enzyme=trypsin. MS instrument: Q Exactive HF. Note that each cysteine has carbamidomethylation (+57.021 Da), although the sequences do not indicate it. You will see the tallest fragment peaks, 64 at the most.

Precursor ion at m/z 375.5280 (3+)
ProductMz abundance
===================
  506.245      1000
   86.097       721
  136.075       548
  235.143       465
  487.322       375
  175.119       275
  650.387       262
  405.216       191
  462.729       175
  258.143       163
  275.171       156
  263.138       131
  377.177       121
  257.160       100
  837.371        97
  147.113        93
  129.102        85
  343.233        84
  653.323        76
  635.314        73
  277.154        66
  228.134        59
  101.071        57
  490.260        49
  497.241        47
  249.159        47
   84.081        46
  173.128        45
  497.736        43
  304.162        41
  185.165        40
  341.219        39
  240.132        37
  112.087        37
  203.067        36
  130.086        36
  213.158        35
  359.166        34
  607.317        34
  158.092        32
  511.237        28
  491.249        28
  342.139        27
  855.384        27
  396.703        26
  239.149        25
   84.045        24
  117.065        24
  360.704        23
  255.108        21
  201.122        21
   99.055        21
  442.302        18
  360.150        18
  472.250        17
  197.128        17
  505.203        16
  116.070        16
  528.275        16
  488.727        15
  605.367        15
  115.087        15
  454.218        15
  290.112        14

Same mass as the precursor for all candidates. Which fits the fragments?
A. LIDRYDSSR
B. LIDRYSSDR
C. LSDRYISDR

C fits best. Matching b and y ions: 2 for A, 3 for B and 10 for C.

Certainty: 99%
Peak annotations: 86.097 [imm(L/I)]; 112.087 [imm(R-NH3)]; 136.075 [imm(Y)]; 158.092 [y1-NH3]; 173.128 [a2]; 175.119 [y1]; 201.122 [b2]; 203.067 [internal SD]; 249.159 [internal YI-CO]; 277.154 [internal YI]; 359.166 [y3-H2O]; 360.150 [y3-NH3]; 377.177 [y3]; 396.703 [y6-NH3^2+]; 405.216 [y6^2+]; 454.218 [y7-NH3^2+]; 462.729 [y7^2+]; 472.250 [b4]; 490.260 [y4]; 497.241 [y8-H2O^2+]; 497.736 [y8-NH3^2+]; 506.245 [y8^2+]; 607.317 [a5]; 635.314 [b5]; 653.323 [y5]